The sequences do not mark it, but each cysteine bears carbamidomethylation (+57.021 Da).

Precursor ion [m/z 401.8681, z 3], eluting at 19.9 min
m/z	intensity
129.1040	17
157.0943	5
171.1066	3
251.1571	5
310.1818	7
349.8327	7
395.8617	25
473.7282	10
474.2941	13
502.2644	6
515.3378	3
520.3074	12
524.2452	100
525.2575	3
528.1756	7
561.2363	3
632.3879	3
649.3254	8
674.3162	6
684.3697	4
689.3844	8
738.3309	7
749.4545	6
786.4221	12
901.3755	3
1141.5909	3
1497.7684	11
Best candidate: GVTCHEPLYK - 99%
Modified residues: only the fixed ones | Formula: C53H82N14O16S | Share of listed intensity explained: 65% | Source protein: Contactin-associated protein 1 (Cntnap1, O54991) | Location: 574-583 | Species: Mus musculus | Precursor neutral mass: 1202.582 Da | Stretches of unproven order: G1-V2, H5-E6, P7-L8, Y9-K10
Fragment matches: a2 (129.1040), b2 (157.0943), y2 (310.1818), y8+++ (349.8327), prec-H2O+++ (395.8617), y7++ (473.7282), y4 (520.3074), y8++ (524.2452), y6 (786.4221)

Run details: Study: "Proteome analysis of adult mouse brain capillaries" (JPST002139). This one is from Mus musculus. Sample conditions: time: adult. Proteins were proteolysed with trypsin. Source instrument: TripleTOF 5600.